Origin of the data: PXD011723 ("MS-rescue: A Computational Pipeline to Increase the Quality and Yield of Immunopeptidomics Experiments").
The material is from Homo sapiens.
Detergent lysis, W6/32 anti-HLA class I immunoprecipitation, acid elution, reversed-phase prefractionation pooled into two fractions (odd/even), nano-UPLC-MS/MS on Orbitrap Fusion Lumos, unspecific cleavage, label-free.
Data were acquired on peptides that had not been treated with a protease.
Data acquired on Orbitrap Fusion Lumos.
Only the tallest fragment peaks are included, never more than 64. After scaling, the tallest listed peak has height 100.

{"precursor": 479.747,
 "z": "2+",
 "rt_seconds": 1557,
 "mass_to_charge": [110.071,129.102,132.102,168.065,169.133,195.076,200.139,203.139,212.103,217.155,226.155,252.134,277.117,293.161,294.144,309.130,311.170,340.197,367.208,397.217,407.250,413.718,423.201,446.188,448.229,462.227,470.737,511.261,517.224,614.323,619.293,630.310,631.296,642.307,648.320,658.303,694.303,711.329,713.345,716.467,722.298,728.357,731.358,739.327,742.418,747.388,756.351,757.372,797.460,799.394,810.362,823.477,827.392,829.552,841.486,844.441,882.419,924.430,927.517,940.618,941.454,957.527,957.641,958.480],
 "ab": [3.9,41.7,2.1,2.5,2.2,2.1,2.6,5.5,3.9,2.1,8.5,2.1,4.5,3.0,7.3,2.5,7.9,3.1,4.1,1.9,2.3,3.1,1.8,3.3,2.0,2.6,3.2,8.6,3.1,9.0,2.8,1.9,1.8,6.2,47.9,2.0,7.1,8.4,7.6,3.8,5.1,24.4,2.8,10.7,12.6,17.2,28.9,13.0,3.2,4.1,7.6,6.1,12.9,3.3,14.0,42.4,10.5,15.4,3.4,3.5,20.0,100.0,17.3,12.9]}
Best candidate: NPVHNGHAL
Confidence: near certain, 99%
PTMs: none; Calculated mass: 957.4781 Da; Matched intensity: 44%; Bond coverage: 8 of 8; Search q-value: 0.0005; Order not shown by the fragments: none
Explained peaks: 110.07 = immonium H, 132.10 = y(1), 195.08 = b(2)-17, 203.14 = y(2), 212.10 = b(2), 293.16 = b(3)-18, 294.14 = b(3)-17, 309.13 = int. HNG, 311.17 = b(3), 340.20 = y(3), 397.22 = y(4), 446.19 = int. HNGH, 448.23 = b(4), 470.74 = p-18^2, 511.26 = y(5), 619.29 = b(6), 631.30 = y(6)-17, 642.31 = int. PVHNGH, 648.32 = y(6), 728.36 = a(7), 739.33 = b(7)-17, 747.39 = y(7), 756.35 = b(7), 799.39 = a(8), 810.36 = b(8)-17, 827.39 = b(8), 844.44 = y(8), 958.48 = p